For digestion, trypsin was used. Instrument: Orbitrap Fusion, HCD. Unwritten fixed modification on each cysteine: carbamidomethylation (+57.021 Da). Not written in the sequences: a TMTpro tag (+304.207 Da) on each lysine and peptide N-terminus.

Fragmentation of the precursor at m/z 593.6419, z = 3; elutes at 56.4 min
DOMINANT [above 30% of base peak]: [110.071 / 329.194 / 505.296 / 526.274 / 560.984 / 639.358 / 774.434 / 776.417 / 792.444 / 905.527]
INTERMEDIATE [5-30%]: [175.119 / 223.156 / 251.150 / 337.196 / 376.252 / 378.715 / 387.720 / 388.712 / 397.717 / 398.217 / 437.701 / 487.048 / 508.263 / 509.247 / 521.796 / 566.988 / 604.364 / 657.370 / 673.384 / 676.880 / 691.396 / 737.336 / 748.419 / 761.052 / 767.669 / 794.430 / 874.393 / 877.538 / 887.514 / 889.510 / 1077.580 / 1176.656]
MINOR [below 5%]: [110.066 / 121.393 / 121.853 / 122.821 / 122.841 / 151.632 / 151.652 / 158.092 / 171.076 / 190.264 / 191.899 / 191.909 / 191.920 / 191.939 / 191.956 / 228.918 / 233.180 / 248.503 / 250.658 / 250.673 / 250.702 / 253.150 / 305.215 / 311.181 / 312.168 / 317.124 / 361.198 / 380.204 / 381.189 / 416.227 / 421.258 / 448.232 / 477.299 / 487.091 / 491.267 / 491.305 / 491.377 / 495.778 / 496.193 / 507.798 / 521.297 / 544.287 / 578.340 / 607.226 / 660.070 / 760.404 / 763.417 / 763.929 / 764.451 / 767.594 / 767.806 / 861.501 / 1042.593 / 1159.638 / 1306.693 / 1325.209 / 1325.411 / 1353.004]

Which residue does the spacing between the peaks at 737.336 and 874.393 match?
The residue mass of histidine (H) is 137.059, which matches the gap of 137.057.

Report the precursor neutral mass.
Applying (m/z − 1.00728) × 3 yields 1777.904 Da.

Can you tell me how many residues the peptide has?
13 residues in total.

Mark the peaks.
immonium H = 110.071, y1-NH3 = 158.092, y1 = 175.119, internal IH-CO = 223.156, internal IH = 251.150, whole tag = 305.215, y3-H2O = 311.181, y3-NH3 = 312.168, y3 = 329.194, b1 = 376.252, y7-H3PO4 2+ = 388.712, y4-H3PO4 = 398.217, y7 2+ = 437.701, a2 = 477.299, y9-H3PO4 2+ = 495.778, y4 = 496.193, b2 = 505.296, b7 2+ = 521.796, y5-H3PO4 = 526.274, precursor-H3PO4 3+ = 560.984, b8 2+ = 578.340, b3 = 604.364, y5-NH3 = 607.226, y6-H3PO4 = 639.358, b4-H2O = 673.384, b10-H3PO4 2+ = 676.880, b4 = 691.396, y6 = 737.336, a5 = 764.451, b5-H2O = 774.434, y7-H3PO4 = 776.417, b5 = 792.444, y7 = 874.393, a6 = 877.538, b6-H2O = 887.514, y8-H3PO4 = 889.510, b6 = 905.527, b7 = 1042.593, y10-H3PO4 = 1077.580, y11-H3PO4 = 1176.656

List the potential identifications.
AEVSTIHLQS(+79.97)PGR
Confidence in the match: 99%